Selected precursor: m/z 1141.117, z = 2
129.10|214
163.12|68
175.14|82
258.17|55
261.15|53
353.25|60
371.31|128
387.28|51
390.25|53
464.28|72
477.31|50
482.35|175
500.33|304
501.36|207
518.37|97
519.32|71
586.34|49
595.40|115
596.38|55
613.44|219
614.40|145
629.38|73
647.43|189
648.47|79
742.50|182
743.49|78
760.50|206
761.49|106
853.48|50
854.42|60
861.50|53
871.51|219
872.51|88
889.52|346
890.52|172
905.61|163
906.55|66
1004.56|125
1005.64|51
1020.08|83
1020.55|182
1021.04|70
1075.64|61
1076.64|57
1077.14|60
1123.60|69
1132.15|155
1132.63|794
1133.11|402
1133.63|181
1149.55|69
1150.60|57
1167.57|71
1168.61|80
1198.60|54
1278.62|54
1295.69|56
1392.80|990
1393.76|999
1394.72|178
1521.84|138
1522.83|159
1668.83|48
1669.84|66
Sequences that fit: {"ELKELFEPYGAVYQINVLR": 0.99}
PTMs: none
Chemical formula: C107H165N25O30
Monoisotopic mass: 2280.2154 Da
Share of listed intensity explained: 62%
Bond coverage: 15 of 18
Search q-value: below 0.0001
Protein match: CUGBP Elav-like family member 2 (CELF2, O95319)
Location: 55-73
Organism: Homo sapiens
Precursor neutral mass: 2280.219 Da
Explained peaks: y1 = 175.14, b3-H2O = 353.25, b3 = 371.31, y3 = 387.28, b4-H2O = 482.35, b4 = 500.33, y4 = 501.36, b5-H2O = 595.40, b5 = 613.44, y5 = 614.40, y6 or b6-H2O = 742.50, b6 = 760.50, b6 isotope = 761.49, a7 = 861.50, b7-H2O = 871.51, b7 = 889.52, b7 isotope = 890.52, y7 = 905.61, y7 isotope = 906.55, y8 = 1004.56, y8 isotope = 1005.64, y17^2 = 1020.55, y9 = 1075.64, parent-H2O^2 = 1132.15, b9 = 1149.55, b9 isotope = 1150.60, y11 = 1295.69, y12 = 1392.80, y12 isotope = 1393.76, y13 = 1521.84, b13-NH3 = 1522.83, y14 = 1668.83

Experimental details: Sample source (organism): Homo sapiens. Proteins were cut into peptides with trypsin. How were the spectra acquired? On Orbitrap Fusion Lumos, using HCD. The fragment scans are low resolution (about ±0.5 m/z).